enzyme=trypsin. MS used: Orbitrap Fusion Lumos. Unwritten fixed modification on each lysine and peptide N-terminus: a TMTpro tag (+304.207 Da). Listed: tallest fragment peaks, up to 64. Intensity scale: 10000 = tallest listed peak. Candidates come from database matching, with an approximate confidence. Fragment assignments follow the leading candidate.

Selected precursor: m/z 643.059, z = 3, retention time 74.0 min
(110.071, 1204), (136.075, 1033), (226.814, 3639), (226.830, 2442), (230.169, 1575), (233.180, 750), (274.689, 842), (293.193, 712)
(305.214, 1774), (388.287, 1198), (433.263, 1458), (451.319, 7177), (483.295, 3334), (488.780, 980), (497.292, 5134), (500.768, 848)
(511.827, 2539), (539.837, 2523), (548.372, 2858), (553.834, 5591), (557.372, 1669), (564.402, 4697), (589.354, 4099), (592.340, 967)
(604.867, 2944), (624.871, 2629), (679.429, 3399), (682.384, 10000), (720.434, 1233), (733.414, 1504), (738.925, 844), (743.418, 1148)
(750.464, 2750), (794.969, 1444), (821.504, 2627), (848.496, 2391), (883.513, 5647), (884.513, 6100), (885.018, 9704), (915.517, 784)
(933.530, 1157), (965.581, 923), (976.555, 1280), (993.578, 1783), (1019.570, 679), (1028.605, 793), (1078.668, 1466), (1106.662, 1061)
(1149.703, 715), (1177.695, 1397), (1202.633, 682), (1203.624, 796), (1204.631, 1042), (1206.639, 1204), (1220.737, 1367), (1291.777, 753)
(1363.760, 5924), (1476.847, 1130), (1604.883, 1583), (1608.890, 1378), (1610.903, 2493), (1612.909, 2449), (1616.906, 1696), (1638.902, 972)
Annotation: 136.075: Imm-Y | 305.214: intact tag | 433.263: b4++ | 451.319: y1 | 488.780: b5-NH3++ | 497.292: b5++ | 553.834: b6++ | 557.372: b2-NH3 | 564.402: y2 | 589.354: b7++ | 624.871: b8++ | 679.429: y3 | 682.384: b9++ | 720.434: b3-NH3 | 738.925: b10++ | 750.464: y4 | 821.504: y5 | 848.496: b4-NH3 | 965.581: a5 | 976.555: b5-NH3 | 993.578: b5 | 1078.668: a6 | 1106.662: b6 | 1149.703: a7 | 1177.695: b7 | 1363.760: b9 | 1476.847: b10
Peptide candidates:
  RLYQQLAADLK, 0.99
PTMs: only the fixed ones
Bonds covered: 7 of 10
Order not shown by the fragments: R1-Q4